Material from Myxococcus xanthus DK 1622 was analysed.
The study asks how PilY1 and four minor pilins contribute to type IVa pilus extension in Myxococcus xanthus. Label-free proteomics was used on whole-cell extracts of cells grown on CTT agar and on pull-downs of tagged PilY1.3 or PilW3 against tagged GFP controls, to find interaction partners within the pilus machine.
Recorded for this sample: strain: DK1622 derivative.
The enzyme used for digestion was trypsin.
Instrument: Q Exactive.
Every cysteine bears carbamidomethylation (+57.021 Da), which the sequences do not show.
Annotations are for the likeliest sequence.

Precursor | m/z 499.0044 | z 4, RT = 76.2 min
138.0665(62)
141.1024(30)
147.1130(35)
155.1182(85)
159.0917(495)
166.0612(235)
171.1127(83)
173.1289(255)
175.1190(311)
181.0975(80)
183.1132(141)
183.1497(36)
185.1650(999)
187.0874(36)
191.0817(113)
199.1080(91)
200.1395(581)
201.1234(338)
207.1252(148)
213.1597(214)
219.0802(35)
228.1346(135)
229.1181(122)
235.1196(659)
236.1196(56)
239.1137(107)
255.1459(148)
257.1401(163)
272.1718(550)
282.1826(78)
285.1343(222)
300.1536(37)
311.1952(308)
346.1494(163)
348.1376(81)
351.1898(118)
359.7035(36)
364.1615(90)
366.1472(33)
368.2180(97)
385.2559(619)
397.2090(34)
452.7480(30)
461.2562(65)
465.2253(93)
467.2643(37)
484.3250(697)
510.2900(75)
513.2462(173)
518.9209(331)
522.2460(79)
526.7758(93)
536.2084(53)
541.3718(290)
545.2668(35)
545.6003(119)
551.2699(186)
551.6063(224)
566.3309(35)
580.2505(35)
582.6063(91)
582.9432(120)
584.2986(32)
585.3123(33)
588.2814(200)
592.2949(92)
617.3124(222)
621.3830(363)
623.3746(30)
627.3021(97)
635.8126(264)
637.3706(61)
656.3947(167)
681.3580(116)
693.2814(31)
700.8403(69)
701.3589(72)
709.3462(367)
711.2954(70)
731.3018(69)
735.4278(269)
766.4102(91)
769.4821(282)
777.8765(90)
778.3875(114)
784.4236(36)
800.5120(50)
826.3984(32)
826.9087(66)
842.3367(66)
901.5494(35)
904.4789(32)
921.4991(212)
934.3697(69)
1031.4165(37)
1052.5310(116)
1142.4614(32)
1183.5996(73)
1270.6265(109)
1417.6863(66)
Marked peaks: 175.1190 y1 +R; 272.1718 y2 +P; 385.2559 y3 +I; 484.3250 y4 +V; 621.3830 y5 +H; 311.1952 y5^2; 735.4278 y6 +N; 368.2180 y6^2; 921.4991 y7 +W; 461.2562 y7^2; 526.7758 y8^2 +M; 592.2949 y9^2 +M; 1270.6265 y10 +S; 635.8126 y10^2; 1417.6863 y11 +F; 709.3462 y11^2; 777.8765 y12^2 +H; 518.9209 y12^3; 826.3984 y13^2 +P; 551.2699 y13^3; 627.3021 y15^3 +VE; 213.1597 b2 +LV; 255.1459 y2-17; 359.7035 y6-17^2; 904.4789 y7-17; 452.7480 y7-17^2; 700.8403 y11-17^2; 185.1650 a2; 201.1234 int VE-28; 207.1252 int PH-28; 219.0802 int SM; 229.1181 int VE; 235.1196 int PH; 257.1401 int HF-28; 285.1343 int HF; 346.1494 int EPH-18; 348.1376 int FSM-18; 364.1615 int EPH; 366.1472 int FSM; 731.3018 int PHFSMM; 159.0917 imm. W; 551.6063 y13^3 isotope
Peptide call: LVEPHFSMMWNHVIPR
Assignment confidence: 99%
PTMs: none
Chemical formula: C92H137N25O21S2
Calculated mass: 1991.9862 Da
Error: +1.1 ppm
Matched intensity: 62%
Bonds covered: 15 of 15
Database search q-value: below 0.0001
Protein match: Pirin family protein (MXAN_2232, Q1DA70)
Location: 150-165
Measured neutral mass: 1991.988 Da